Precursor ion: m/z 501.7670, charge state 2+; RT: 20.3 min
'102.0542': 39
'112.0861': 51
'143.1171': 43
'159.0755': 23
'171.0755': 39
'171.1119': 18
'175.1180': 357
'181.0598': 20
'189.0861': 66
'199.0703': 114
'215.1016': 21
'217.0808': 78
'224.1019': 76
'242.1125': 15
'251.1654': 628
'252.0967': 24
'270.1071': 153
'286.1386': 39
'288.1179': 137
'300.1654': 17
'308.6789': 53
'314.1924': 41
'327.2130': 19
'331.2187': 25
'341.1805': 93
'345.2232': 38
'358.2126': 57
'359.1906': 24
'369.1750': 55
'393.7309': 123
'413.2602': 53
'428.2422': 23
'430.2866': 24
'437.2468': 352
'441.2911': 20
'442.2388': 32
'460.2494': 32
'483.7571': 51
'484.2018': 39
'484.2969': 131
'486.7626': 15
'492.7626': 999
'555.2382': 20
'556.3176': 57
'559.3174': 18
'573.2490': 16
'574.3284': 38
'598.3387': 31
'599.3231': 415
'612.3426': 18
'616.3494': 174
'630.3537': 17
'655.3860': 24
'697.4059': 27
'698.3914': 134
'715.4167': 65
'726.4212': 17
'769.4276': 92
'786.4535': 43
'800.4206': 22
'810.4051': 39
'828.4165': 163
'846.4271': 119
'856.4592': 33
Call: ESAVDAVRR
Chance of being right: 99%
Mods: none | Calculated monoisotopic mass: 1001.5254 Da | Precursor mass error: -5.9 ppm | Cleavages seen: 8 of 8 | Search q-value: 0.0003 | From protein: Adenosylhomocysteinase (ahcY, A5FJK3) | Position in protein: 203-211 | Species: Flavobacterium johnsoniae | Precursor neutral mass: 1001.519 Da
Peak annotations:
mz,ion
175.1180,y1 +R
331.2187,y2 +R
430.2866,y3 +V
251.1654,y4++ +A
616.3494,y5 +D
308.6789,y5++
715.4167,y6 +V
358.2126,y6++
786.4535,y7 +A
393.7309,y7++
437.2468,y8++ +S
217.0808,b2 +ES
288.1179,b3 +A
573.2490,b6 +VDA
828.4165,b8 +VR
314.1924,y2-NH3
413.2602,y3-NH3
484.2969,y4-NH3
598.3387,y5-H2O
599.3231,y5-NH3
300.1654,y5-NH3++
697.4059,y6-H2O
698.3914,y6-NH3
769.4276,y7-NH3
856.4592,y8-NH3
428.2422,y8-H2O++
199.0703,b2-H2O
270.1071,b3-H2O
369.1750,b4-H2O
484.2018,b5-H2O
555.2382,b6-H2O
810.4051,b8-H2O
102.0542,a1
189.0861,a2
800.4206,a8
492.7626,parent-H2O++
143.1171,int AV-CO
159.0755,int SA
171.1119,int AV
215.1016,int VD
286.1386,int AVD
327.2130,int AVR
442.2388,int DAVR
112.0861,imm(R-NH3)

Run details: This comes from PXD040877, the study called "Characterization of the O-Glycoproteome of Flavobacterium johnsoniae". Organism(s): Flavobacterium johnsoniae UW101. Sample details: strain: UW101; material: soluble fraction; extract: SDS-PAGE gel bands, trypsin digest. Digestion protease: trypsin. The spectra were recorded on Orbitrap Fusion Lumos.